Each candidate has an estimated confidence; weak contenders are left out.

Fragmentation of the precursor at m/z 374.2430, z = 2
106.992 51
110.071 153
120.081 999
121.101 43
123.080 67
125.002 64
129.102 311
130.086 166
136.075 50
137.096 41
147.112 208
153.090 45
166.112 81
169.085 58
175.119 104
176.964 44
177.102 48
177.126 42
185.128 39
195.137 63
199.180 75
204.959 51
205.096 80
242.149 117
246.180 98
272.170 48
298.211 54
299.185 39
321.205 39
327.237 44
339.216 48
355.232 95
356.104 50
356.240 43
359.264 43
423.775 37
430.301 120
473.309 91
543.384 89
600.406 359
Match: FGLALVK
Certainty: 0.99
Mods: none
Theoretical neutral mass: 746.4691 Da
Share of listed intensity explained: 66%
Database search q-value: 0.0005
Protein's organism: Vibrio cholerae
Neutral mass: 746.471 Da
Order not fixed by the main ion series: none
Interpreted peaks: y1 = 147.112 | y2 = 246.180 | y3 = 359.264 | y4 = 430.301 | y5 = 543.384 | y6 = 600.406 | b2 = 205.096 | y1-H2O = 129.102 | y1-NH3 = 130.086 | a2 = 177.102 | internal LA = 185.128 | internal GLA = 242.149 | internal LAL = 298.211 | internal GLAL = 355.232 | immonium F = 120.081

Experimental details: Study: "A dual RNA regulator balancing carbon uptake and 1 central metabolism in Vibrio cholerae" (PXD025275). The material is from Vibrio cholerae O1 biovar El Tor str. N16961. Sample conditions: material: cell lysate immunoprecipitate; genotype: wild type with SPA-tagged vcdP over-expression plasmid; treatment: anti-FLAG pull-down; medium: LB; time: mid-log phase. Digestion enzyme: trypsin. MS instrument: Q Exactive Plus | fragmentation: HCD.